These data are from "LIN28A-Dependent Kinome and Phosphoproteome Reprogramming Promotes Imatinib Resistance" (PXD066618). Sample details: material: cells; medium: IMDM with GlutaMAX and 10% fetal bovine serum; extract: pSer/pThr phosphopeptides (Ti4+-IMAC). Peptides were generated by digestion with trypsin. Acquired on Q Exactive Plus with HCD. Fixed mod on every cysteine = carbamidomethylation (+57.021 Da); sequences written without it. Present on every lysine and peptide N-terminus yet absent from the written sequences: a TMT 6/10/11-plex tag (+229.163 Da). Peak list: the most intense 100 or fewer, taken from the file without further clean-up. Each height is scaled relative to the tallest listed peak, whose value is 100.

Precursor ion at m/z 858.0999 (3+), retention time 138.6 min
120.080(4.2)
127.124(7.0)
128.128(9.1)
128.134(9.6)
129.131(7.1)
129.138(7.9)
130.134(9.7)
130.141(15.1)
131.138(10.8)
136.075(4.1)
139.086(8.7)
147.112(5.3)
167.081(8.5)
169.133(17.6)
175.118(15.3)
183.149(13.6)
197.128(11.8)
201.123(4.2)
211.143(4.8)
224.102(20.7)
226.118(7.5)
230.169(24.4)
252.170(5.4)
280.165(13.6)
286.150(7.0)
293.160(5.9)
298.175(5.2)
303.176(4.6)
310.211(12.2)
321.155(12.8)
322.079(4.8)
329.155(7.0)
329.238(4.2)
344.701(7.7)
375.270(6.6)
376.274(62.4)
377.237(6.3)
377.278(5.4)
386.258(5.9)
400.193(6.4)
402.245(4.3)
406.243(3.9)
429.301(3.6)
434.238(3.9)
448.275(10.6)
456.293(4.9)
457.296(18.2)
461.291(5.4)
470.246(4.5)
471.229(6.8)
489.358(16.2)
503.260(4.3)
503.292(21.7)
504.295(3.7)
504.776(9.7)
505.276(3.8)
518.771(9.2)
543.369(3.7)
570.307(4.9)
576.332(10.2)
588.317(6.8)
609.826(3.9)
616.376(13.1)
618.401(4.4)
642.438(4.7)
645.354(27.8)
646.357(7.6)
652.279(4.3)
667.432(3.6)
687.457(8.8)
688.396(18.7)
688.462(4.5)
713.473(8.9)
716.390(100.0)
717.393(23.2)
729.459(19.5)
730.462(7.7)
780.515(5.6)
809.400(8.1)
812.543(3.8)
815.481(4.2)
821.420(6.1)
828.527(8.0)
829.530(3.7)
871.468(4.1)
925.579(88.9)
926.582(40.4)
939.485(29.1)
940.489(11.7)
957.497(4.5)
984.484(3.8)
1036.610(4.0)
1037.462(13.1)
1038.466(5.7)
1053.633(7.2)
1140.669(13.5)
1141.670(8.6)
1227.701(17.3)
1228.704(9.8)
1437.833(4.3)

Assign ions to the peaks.
175.118 = y1; 303.176 = y2; 402.245 = y3; 503.292 = y4; 616.376 = y5; 729.459 = y6; 828.527 = y7; 925.579 = y8; 1053.633 = y9; 1140.669 = y10; 1227.701 = y11; 1437.833 = y13; 377.237 = b1; 448.275 = b2; 576.332 = b3; 286.150 = y2-NH3; 1036.610 = y9-NH3; 645.354 = b4-H3PO4; 716.390 = b5-H3PO4; 1037.462 = b8-H3PO4; 169.133 = int(PV-CO); 183.149 = int(PL-CO); 197.128 = int(PV); 201.123 = int(LS); 211.143 = int(PL); 226.118 = int(QP); 280.165 = int(PLS-H2O); 298.175 = int(PLS); 310.211 = int(PVL); 322.079 = int(PGS(ph)); 120.080 = imm(F); 230.169 = tag ion; 127.124 = reporter; 128.128 = reporter; 128.134 = reporter; 129.131 = reporter; 129.138 = reporter; 130.134 = reporter; 130.141 = reporter; 131.138 = reporter; 504.295 = y4 isotope; 646.357 = b4-H3PO4 isotope; 717.393 = b5-H3PO4 isotope; 730.462 = y6 isotope; 829.530 = y7 isotope; 926.582 = y8 isotope; 1038.466 = b8-H3PO4 isotope; 1141.670 = y10 isotope; 1228.704 = y11 isotope

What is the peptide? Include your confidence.
  FAQS(ph)APGS(ph)PLSSQPVLITVQR (99%)

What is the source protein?
Forkhead box protein K2 (FOXK2, Q01167), residues 421 to 441.

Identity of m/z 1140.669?
The ion y10 accounts for m/z 1140.669: the last 10 residues (SQPVLITVQR), charge 1+.

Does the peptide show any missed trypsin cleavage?
No.